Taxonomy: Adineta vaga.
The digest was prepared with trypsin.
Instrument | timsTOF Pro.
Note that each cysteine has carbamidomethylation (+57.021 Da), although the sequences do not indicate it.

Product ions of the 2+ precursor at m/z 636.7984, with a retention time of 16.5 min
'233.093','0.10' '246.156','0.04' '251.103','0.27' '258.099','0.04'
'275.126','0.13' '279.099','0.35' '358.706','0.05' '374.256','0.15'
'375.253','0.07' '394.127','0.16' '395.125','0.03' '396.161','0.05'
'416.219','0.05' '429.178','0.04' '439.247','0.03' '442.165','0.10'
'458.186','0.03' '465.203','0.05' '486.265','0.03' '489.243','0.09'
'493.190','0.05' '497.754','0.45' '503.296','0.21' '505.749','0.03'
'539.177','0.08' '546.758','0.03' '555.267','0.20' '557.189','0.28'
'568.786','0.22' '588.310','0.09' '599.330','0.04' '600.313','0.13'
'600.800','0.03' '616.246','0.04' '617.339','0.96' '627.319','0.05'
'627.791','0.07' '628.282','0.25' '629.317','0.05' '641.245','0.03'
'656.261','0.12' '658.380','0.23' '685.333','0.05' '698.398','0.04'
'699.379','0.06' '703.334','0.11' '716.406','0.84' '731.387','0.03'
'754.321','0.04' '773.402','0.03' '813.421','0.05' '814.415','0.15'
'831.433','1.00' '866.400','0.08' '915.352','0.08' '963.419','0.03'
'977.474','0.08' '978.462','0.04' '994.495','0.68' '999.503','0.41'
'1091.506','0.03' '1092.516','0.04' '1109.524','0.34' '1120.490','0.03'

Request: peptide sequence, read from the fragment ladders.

For precursor m/z 636.7984 and charge 2+: neutral mass 1271.582 Da.

y-ion ladder, read starting at the C-terminus, from H2O plus a proton (19.018):
y(n) 374.256: +355.238 = an unread stretch
y(n) 503.296: +129.040 = E
y(n) 617.339: +114.043 = N
y(n) 716.406: +99.067 = V
y(n) 831.433: +115.027 = D
y(n) 994.495: +163.062 = Y
y(n) 1109.524: +115.029 = D
MH+ - last y ion: 163.07 = Y

Series: b; read from: N-terminus; start: a proton (1.007):
b2 279.099: +278.092 = maybe D + Y, or F + M, or M + M(+15.99); order not shown
b3 442.165: +163.066 = Y
b4 557.189: +115.024 = D
b5 656.261: +99.072 = V

Sequence with mass gaps: YDYDVNE<gap 355.238>.

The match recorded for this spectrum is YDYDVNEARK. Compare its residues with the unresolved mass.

355.238 Da is ARK, whose residues add up to 355.233.
Whole peptide: calculated 1271.578 Da, measured 1271.582.

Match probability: 99%
Peak assignments:
a2: 251.103
b2: 279.099
y6++: 358.706
y3: 374.256
internal DYD: 394.127
y7++: 416.219
b3: 442.165
y4-NH3: 486.265
y8-NH3++: 489.243
y8++: 497.754
y4: 503.296
b4-H2O: 539.177
y9-NH3++: 546.758
y9++: 555.267
b4: 557.189
y5-H2O: 599.330
y5-NH3: 600.313
y5: 617.339
prec-H2O++: 627.791
prec-NH3++: 628.282
b5: 656.261
y6-H2O: 698.398
y6-NH3: 699.379
y6: 716.406
y7-H2O: 813.421
y7-NH3: 814.415
y7: 831.433
y8-NH3: 977.474
y8: 994.495
y9-H2O: 1091.506
y9: 1109.524